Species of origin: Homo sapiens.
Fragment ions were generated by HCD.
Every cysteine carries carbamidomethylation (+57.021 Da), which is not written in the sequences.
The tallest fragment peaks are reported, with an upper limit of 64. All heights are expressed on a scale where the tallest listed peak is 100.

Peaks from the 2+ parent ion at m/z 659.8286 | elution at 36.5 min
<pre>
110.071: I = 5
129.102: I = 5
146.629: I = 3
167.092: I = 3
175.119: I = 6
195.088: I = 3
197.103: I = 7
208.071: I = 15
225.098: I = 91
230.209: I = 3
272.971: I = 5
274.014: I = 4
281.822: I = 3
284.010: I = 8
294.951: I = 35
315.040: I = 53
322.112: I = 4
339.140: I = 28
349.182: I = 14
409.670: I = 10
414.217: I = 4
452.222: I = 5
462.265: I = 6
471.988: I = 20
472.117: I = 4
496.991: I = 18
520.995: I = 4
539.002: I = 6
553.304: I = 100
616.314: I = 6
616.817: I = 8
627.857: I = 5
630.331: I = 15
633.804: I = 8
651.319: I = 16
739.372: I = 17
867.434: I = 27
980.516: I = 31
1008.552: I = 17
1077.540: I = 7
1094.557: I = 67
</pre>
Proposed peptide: SHNLQNYISSR
ID confidence: near certain, 99%
PTMs: none
Molecular formula: C55H87N19O19
Backbone bonds with an ion: 8 of 10
Peak identities: H immonium = 110.071; y(1) = 175.119; a(2) = 197.103; b(2) = 225.098; b(3)-NH3 = 322.112; b(3) = 339.140; y(3) = 349.182; b(4) = 452.222; y(4) = 462.265; y(10) 2+ = 616.314; y(10) 2+ M+1 = 616.817; p-NH3 2+ = 651.319; y(6) = 739.372; y(7) = 867.434; y(8) = 980.516; y(9)-NH3 = 1077.540; y(9) = 1094.557